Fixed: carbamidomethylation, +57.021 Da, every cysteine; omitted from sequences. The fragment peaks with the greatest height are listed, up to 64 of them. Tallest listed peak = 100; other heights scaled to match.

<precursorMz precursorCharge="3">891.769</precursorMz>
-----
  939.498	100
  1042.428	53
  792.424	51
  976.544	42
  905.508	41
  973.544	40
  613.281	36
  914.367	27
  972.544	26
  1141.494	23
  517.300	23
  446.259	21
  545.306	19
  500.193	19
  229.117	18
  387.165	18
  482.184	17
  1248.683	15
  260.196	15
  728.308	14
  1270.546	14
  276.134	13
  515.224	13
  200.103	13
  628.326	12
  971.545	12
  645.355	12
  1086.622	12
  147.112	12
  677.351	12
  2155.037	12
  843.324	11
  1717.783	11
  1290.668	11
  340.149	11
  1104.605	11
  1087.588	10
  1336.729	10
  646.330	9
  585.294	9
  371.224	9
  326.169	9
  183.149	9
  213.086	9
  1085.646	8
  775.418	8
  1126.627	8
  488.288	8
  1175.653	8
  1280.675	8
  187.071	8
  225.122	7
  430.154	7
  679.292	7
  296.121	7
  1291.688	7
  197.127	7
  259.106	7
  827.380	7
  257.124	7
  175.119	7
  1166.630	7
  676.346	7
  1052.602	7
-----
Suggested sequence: DPDTAIDDAQVELDAQALFQAGELK
How sure: almost certain
Molecular formula: C115H181N29O44 | Calculated mass: 2672.2817 Da | Bond coverage: 20 of 24 | Precursor neutral mass: 2672.285 Da | Order not shown by the fragments: D1-P2, D3-A5, G22-E23
Fragment matches:
mz,ion
147.112,y1
187.071,DA internal
200.103,AQ internal
213.086,b2
229.117,ID internal
257.124,QAG internal
260.196,y2
276.134,FQ internal
371.224,y3-H2O
430.154,DDAQ internal
446.259,y4
482.184,b5-H2O
500.193,b5
517.300,y5
613.281,b6
628.326,y6-NH3
645.355,y6
728.308,b7
792.424,y7
843.324,b8
905.508,y8
914.367,b9
976.544,y9
1042.428,b10
1087.588,y10-NH3
1104.605,y10
1141.494,b11
1175.653,y11
1270.546,b12
1290.668,y12

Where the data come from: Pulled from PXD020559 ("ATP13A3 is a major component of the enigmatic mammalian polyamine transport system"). Sample origin: Cricetulus griseus. Conditions of this sample: strain: CHO cells; material: cells; extract: membrane fraction. Protein digestion was performed with trypsin. Analysis was carried out on Q Exactive HF. The software merged each recognised isotope cluster into one peak at charge 1.